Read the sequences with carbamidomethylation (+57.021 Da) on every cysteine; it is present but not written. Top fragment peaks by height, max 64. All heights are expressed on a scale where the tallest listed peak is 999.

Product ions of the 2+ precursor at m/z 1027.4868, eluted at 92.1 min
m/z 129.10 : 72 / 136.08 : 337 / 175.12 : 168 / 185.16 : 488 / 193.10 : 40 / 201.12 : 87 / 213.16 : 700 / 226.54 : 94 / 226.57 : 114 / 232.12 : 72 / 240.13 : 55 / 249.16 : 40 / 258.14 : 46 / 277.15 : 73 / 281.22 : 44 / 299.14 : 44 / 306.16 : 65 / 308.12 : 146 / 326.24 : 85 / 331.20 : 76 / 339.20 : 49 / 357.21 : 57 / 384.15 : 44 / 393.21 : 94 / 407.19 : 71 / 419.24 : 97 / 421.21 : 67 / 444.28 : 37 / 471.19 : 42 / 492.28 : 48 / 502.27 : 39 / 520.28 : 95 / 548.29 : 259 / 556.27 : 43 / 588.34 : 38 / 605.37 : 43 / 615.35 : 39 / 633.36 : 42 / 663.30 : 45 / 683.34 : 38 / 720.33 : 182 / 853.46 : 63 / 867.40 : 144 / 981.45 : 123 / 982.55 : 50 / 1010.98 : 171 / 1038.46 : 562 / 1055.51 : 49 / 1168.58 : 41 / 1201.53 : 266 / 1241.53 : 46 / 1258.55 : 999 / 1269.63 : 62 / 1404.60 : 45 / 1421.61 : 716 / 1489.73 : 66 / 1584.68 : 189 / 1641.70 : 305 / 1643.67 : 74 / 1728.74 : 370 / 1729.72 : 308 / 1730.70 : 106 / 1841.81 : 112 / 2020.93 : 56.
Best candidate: VLLSGYYGYGNFGDELMR
Probability correct: 99%
Modified residues: none
Elemental formula: C94H136N22O28S
Share of listed intensity explained: 75%
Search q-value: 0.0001
Protein: Polysaccharide pyruvyl transferase domain-containing protein (Ferpe_1100, H9UCG2)
Protein positions: 3-20
Peak labels:
m/z 1258.55: y11
m/z 1421.61: y12
m/z 213.16: b2
m/z 1038.46: y9
m/z 185.16: a2
m/z 1728.74: y15
m/z 136.08: Imm-Y
m/z 1641.70: y14
m/z 1201.53: y10
m/z 548.29: y4
m/z 1584.68: y13
m/z 720.33: y6
m/z 175.12: y1
m/z 308.12: int. SGY
m/z 867.40: y7
m/z 981.45: y8
m/z 1841.81: y16
m/z 419.24: y3
m/z 201.12: int. LS
m/z 326.24: b3
m/z 421.21: int. LSGY
m/z 306.16: y2
m/z 240.13: int. LSG-H2O
m/z 1055.51: b10-H2O
m/z 258.14: int. LSG
m/z 1241.53: y11-NH3
m/z 663.30: y5
m/z 384.15: int. GYY
m/z 605.37: a6
m/z 471.19: int. SGYY
m/z 633.36: b6
m/z 615.35: b6-H2O

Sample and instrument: Sample: Fervidobacterium pennivorans DSM 9078. Digested with trypsin. The measurements were made on Orbitrap Exploris 480.